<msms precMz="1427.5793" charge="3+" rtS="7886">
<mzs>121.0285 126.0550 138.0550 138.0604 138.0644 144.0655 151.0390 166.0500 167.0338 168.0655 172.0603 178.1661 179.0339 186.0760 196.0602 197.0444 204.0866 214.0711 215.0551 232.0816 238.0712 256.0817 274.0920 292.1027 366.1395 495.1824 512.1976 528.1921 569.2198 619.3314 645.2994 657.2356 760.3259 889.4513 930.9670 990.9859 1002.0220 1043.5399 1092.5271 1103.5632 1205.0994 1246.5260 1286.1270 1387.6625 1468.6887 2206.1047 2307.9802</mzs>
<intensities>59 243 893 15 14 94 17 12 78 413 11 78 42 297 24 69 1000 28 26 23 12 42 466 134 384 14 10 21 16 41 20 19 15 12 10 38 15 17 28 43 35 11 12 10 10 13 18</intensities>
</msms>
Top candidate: none found
Measured neutral mass: 4279.716 Da

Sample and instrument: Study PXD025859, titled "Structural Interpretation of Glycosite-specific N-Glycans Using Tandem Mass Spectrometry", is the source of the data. The sample: organism: Mus musculus; material: brain; treatment: untreated; extract: C18 desalting, MAX then HILIC glycopeptide enrichment. Protease for the digest: trypsin. Spectra from Orbitrap Fusion Lumos, fragmentation method HCD.